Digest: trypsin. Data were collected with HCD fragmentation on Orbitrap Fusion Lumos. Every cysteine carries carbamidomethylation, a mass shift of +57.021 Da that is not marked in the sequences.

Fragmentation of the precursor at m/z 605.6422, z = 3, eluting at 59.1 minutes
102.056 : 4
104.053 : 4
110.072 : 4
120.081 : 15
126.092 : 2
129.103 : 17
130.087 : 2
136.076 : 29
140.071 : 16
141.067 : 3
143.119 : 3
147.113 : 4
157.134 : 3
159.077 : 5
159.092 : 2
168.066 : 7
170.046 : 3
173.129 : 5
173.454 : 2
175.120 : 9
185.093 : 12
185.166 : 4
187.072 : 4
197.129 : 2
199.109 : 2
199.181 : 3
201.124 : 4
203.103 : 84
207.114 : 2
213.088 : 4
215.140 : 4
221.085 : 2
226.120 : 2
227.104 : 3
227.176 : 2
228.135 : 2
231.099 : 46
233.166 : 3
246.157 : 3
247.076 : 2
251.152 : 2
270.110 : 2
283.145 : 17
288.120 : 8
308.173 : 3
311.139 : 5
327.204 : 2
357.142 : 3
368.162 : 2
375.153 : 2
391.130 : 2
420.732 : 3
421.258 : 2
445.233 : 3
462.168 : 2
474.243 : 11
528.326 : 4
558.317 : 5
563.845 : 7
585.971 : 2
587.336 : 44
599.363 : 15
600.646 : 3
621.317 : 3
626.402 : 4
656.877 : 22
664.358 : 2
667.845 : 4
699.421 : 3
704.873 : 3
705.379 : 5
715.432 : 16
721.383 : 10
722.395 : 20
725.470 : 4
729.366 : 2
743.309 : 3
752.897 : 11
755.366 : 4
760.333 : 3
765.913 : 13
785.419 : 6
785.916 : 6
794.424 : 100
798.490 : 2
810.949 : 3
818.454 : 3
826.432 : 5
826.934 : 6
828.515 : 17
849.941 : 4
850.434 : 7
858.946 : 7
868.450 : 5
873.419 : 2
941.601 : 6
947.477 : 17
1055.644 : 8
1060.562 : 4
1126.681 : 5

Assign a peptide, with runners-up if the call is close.
YFGLHHLPEGGWVFR
Posterior probability: 0.99
Competing matches: none found

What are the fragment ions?
102.056 = imm(E), 110.072 = imm(H), 120.081 = imm(F), 136.076 = imm(Y), 159.092 = imm(W), 175.120 = y1, 283.145 = a2, 311.139 = b2, 368.162 = b3, 421.258 = y3, 474.243 = y8++, 664.358 = y5, 667.845 = y11++, 721.383 = y6, 752.897 = y13++, 755.366 = b6, 826.432 = y14++, 826.934 = y14++ isotope, 868.450 = b7, 947.477 = y8, 1060.562 = y9

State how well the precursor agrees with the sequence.
Theoretical m/z 605.6424; mass error -0.3 ppm.

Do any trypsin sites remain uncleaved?
No, none.

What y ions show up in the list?
y1, y3, y5, y6, y8, y9, y11, y13 and y14.

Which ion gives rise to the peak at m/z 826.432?
m/z: 826.432 | Ion: y14++ | Description: the last 14 residues (FGLHHLPEGGWVFR), charge 2+